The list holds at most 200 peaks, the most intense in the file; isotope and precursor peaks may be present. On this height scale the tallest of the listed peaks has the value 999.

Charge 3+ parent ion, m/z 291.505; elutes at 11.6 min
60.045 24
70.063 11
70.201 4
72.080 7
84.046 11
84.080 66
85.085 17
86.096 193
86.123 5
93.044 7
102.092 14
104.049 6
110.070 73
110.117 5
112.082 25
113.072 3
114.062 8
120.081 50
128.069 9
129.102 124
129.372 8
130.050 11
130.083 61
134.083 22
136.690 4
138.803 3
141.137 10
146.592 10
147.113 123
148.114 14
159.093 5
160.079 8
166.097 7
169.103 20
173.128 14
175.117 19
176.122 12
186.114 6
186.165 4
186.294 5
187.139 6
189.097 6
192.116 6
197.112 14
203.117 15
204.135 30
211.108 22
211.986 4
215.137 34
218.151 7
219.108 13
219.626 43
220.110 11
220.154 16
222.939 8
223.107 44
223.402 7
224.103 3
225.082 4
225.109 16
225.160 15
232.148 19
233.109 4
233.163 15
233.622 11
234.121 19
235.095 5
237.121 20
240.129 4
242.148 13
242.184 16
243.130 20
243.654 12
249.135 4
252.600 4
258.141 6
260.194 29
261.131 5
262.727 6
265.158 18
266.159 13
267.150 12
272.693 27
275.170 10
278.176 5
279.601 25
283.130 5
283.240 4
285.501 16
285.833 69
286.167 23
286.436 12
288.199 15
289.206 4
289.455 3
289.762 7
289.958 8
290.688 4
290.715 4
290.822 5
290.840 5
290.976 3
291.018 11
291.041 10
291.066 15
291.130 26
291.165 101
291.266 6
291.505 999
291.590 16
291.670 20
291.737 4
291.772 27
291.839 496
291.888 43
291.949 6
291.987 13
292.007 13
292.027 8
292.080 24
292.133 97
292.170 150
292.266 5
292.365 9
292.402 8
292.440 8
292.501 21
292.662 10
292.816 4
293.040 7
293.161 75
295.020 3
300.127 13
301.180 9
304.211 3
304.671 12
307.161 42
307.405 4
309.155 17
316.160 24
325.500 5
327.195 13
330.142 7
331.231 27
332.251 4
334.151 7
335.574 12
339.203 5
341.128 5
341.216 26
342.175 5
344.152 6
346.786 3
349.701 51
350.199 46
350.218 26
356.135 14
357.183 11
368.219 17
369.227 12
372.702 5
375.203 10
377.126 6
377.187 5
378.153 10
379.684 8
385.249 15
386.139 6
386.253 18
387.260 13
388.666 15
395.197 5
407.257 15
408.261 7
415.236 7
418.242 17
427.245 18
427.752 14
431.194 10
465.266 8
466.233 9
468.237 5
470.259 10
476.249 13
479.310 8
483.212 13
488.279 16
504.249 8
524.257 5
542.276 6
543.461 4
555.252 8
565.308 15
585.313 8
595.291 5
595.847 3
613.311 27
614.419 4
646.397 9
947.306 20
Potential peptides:
- HKEAFLK: leaning, 70%
Interpreted peaks:
291.505,precursor^3
86.096,Imm-L/I
129.102,y1-H2O
147.113,y1
110.070,Imm-H
285.833,precursor-NH3^3
84.080,Imm-K-NH3
130.083,y1-NH3
120.081,Imm-F
307.161,b5^2
204.135,y3^2
260.194,y2
613.311,b5
286.167,precursor-NH3^3 isotope
368.219,y6^2
285.501,precursor-H2O^3
242.184,y2-H2O
225.109,b4-NH3^2
407.257,y3
203.117,y5^3
476.249,int(KEAF)
233.622,b4^2
466.233,b4
585.313,a5
408.261,y3 isotope
189.097,b3-H2O^2
377.187,b3-H2O
395.197,b3
595.291,b5-H2O
249.135,b2-NH3

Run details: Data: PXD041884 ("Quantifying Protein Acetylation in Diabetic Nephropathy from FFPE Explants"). The sample analysed here came from Homo sapiens. Experimental condition: material: kidney explant tissue (formalin-fixed paraffin-embedded); clinical group: non-diabetic control. Digest: trypsin. Mass spectrometer 6550 iFunnel Q-TOF LC/MS, fragmentation CID.